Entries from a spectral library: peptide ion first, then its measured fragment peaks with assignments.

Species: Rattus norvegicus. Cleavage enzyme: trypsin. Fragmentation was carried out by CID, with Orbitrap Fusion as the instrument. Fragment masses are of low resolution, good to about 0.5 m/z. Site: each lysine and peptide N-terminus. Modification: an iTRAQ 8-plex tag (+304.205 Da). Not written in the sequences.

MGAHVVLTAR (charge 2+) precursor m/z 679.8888
408.34	10	a(1)
436.30	35	b(1)
518.44	7	?
545.36	9	?
548.31	16	?
559.36	11	y(5)
560.39	8	?
564.34	17	b(3)
575.47	28	?
576.38	33	?
579.20	9	?
600.62	9	?
619.56	8	?
620.22	13	?
627.47	7	?
627.94	10	?
628.46	10	?
641.03	7	?
649.07	8	?
650.28	8	?
653.38	10	?
654.22	10	?
655.90	7	?
656.29	8	?
657.85	11	?
658.42	19	y(6)
658.89	15	?
659.35	12	?
660.65	11	?
661.39	52	?
661.95	11	?
662.39	100	?
663.07	8	?
664.55	11	?
665.47	12	?
666.18	11	?
667.59	13	?
669.40	19	?
670.43	14	?
670.90	43	prec-H2O²⁺
671.38	32	?
671.83	25	?
673.47	12	a(4)
691.29	7	?
701.40	8	b(4)
710.26	8	?
795.50	10	y(7)
796.41	13	?
800.53	13	b(5)
843.97	10	?
844.53	9	?
866.55	10	y(8)
899.55	8	b(6)
900.54	12	?
901.05	11	?
923.55	66	y(9)
924.58	35	y(9) iso1
949.07	9	?
1054.59	84	?
1055.64	59	?
1136.61	18	?
1137.63	9	?
1210.72	17	?
1211.71	18	?
Confidence: 99%